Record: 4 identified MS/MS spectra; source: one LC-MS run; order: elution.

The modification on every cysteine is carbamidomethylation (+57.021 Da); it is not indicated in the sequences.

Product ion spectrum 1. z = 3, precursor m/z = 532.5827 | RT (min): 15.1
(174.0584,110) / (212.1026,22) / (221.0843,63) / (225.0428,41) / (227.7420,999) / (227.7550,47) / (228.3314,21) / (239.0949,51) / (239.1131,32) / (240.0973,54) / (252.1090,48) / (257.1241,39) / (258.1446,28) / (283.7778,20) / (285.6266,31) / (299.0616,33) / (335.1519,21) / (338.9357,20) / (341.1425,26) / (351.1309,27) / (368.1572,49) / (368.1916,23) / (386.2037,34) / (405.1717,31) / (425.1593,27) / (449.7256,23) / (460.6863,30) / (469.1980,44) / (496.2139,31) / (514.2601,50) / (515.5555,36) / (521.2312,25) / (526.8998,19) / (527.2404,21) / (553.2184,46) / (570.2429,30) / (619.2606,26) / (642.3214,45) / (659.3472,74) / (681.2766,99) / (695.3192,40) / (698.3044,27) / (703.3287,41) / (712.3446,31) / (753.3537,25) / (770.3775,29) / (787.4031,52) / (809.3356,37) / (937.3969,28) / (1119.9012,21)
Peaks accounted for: 659.35 = y5, 787.40 = y6, 174.06 = b1, 425.16 = b3, 553.22 = b4, 681.28 = b5, 341.14 = b5++, 809.34 = b6, 405.17 = b6++, 937.40 = b7, 469.20 = b7++, 258.14 = y2-NH3, 386.20 = y3-NH3, 514.26 = y4-NH3, 642.32 = y5-NH3, 770.38 = y6-NH3, 449.73 = y7-NH3++, 703.33 = y11-NH3++, 460.69 = b7-NH3++
Likeliest peptide: (ac)-MNHQQQQQQQQK (confidence 99%)
Elemental formula: C63H102N24O23S; Calculated monoisotopic mass: 1594.7270 Da; Precursor error: -0.5 ppm; Intensity explained: 30%

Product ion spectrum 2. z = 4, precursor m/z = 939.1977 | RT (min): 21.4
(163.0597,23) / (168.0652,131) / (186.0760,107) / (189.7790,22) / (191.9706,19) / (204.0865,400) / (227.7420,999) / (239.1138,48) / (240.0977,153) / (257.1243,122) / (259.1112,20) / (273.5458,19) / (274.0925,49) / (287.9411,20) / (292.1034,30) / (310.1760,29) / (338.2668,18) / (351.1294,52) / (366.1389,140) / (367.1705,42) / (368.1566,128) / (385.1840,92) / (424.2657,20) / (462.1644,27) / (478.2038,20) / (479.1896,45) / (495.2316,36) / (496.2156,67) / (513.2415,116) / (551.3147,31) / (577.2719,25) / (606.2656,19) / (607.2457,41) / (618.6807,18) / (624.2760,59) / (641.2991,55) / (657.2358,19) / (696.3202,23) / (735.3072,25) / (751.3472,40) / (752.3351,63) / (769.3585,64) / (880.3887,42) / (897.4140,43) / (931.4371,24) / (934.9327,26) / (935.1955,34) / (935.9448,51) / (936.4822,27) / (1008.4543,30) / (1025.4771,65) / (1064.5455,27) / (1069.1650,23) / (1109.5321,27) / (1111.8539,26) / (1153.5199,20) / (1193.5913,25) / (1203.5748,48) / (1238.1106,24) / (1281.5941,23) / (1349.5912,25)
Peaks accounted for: 310.18 = y2, 551.31 = y4, 936.48 = y7, 1064.55 = y8, 257.12 = b2, 385.18 = b3, 513.24 = b4, 641.30 = b5, 769.36 = b6, 897.41 = b7, 1025.48 = b8, 1281.59 = b10, 239.11 = b2-H2O, 240.10 = b2-NH3, 367.17 = b3-H2O, 368.16 = b3-NH3, 495.23 = b4-H2O, 496.22 = b4-NH3, 624.28 = b5-NH3, 751.35 = b6-H2O, 752.34 = b6-NH3, 880.39 = b7-NH3, 1008.45 = b8-NH3, 934.93 = p-NH3++++
Likeliest peptide: QQQQQQQQQQQQQQQQQQQQQQQQEQLYK (confidence 90%)
Elemental formula: C151H241N55O58; Calculated monoisotopic mass: 3752.7600 Da; Precursor error: +0.5 ppm; Intensity explained: 35%

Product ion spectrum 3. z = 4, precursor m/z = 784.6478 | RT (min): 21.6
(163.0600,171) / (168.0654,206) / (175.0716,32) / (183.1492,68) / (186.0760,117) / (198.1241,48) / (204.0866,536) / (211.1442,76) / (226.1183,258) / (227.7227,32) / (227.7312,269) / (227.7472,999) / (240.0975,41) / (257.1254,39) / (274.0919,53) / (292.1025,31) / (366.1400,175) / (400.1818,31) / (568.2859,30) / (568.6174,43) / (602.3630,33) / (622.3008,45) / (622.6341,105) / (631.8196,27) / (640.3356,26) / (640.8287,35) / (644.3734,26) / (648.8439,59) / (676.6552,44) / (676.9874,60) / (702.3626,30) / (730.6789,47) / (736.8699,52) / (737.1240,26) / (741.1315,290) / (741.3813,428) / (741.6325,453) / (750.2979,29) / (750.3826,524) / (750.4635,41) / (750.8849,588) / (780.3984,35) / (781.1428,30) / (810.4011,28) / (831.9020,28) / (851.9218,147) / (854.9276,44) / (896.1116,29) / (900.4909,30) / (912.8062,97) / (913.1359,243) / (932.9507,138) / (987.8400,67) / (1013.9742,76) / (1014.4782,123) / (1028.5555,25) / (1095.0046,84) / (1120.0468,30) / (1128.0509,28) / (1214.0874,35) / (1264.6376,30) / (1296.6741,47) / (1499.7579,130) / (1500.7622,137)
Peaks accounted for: 644.37 = y5, 900.49 = y7, 1028.56 = y8, 1128.05 = y18++, 1214.09 = y20++, 912.81 = y23+++, 987.84 = y25+++, 741.13 = y25++++, 175.07 = b2, 400.18 = b4, 780.40 = p-NH3++++, 741.38 = y25++++ 13C, 741.63 = y25++++ 13C2, 913.14 = y23+++ 13C
Likeliest peptide: SSPQPLVATPSQHHQQQQQQQQQQQIK (confidence 90%)
Elemental formula: C131H211N45O45; Calculated monoisotopic mass: 3134.5606 Da; Precursor error: +0.5 ppm; Intensity explained: 23%

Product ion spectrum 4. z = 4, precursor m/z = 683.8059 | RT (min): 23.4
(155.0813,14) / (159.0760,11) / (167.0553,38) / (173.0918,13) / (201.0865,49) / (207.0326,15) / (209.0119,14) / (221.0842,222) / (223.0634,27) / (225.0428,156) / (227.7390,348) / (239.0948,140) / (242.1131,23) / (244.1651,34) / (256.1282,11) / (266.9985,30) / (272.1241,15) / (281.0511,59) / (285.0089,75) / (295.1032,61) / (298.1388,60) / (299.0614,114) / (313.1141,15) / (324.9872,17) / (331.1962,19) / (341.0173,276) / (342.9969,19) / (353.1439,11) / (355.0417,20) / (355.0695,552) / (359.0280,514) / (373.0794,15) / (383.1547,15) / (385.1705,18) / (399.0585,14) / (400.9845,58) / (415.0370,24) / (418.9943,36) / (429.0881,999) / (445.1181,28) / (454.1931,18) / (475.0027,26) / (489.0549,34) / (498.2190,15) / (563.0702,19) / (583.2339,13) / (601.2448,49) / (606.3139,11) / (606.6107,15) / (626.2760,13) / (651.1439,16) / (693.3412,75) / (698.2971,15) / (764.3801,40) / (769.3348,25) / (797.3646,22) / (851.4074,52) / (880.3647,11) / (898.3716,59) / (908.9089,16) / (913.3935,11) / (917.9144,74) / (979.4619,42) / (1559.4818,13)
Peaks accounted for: 244.17 = y2, 331.20 = y3, 606.31 = y6, 693.34 = y7, 764.38 = y8, 851.41 = y9, 979.46 = y11, 797.36 = y17++, 917.91 = y20++, 201.09 = b2, 272.12 = b3, 601.24 = b6, 698.30 = b7, 769.33 = b8, 898.37 = b9, 908.91 = y20-H2O++, 383.15 = b4-H2O, 454.19 = b5-H2O, 583.23 = b6-H2O, 880.36 = b9-H2O, 173.09 = a2
Likeliest peptide: EAAEAEPAEPGSPSAETEGASASSTSSPK (confidence 90%)
Elemental formula: C110H174N30O51; Calculated monoisotopic mass: 2731.1944 Da; Precursor error: +0.0 ppm; Intensity explained: 14%

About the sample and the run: The peptides come from proteins digested with trypsin. The peptide ions were fragmented by HCD.